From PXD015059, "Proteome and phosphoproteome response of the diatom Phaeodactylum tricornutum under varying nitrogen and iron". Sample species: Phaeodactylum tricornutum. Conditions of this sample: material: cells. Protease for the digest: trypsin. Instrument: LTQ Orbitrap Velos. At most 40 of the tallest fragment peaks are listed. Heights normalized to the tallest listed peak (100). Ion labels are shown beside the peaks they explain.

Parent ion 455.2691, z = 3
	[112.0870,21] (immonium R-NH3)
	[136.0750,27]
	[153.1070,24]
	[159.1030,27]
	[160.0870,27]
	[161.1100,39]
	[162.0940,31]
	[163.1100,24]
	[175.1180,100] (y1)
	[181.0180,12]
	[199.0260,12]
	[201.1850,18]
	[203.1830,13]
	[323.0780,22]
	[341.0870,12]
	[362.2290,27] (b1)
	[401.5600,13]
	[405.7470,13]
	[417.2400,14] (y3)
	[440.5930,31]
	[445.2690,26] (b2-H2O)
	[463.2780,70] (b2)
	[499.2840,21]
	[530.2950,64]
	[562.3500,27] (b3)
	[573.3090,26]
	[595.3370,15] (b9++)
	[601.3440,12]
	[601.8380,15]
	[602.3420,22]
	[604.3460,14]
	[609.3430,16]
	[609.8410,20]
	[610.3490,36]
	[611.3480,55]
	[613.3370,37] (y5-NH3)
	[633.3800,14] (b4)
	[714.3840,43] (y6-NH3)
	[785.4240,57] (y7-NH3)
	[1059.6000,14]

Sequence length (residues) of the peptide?
10 residues.

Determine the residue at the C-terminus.
Arginine, symbol R.

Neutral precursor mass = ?
Subtract 1.00728 from the m/z and multiply the result by 3: 1362.785 Da.

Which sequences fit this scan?
(+304.21)-GTVATGRIER
Certainty: firm, 99%
Could also be: nothing close

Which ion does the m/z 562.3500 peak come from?
The signal at m/z 562.3500 corresponds to b3, namely the first 3 residues (GTV), charge 1+.

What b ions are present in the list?
b1, b2, b3, b4 and b9.

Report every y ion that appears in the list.
y1 and y3.